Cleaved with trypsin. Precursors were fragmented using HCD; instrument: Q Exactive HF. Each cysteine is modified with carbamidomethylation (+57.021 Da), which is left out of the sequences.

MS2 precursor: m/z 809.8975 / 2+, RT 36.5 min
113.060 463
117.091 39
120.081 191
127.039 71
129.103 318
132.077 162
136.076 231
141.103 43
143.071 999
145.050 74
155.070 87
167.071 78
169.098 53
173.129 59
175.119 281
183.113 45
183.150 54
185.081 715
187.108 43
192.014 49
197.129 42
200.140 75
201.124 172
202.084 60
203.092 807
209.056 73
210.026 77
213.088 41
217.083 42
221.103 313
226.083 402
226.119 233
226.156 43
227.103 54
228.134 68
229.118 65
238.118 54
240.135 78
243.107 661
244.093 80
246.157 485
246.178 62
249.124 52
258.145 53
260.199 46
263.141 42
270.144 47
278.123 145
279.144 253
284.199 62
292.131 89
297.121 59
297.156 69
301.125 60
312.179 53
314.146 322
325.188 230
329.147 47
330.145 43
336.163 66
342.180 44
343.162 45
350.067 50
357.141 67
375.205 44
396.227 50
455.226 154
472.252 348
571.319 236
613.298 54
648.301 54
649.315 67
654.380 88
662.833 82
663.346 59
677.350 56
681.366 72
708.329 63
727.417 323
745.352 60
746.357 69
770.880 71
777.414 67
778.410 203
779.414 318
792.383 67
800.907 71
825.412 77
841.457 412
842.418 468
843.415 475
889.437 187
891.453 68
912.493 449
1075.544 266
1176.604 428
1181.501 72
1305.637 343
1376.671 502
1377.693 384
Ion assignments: 243.107 b2, 1376.671 y13, 246.157 y2, 912.493 y9, 1176.604 y11, 841.457 y8, 226.083 b2-NH3, 472.252 y4, 1305.637 y12, 727.417 y7, 314.146 b3, 175.119 y1, 1075.544 y10, 571.319 y5, 136.076 Y immonium, 455.226 y4-NH3, 297.121 b3-NH3, 329.147 internal QAE, 342.180 internal ANGV, 375.205 y3
Call: NQAETYANGVVPEAR
Reliability: very high
Modifications: none
Elemental formula: C68H107N21O25
Monoisotopic mass: 1617.7747 Da
Precursor error: +3.5 ppm
Intensity explained: 36%
Cleavages seen: 12 of 14
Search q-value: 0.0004
Stretches of unproven order: N1-Q2, G9-V10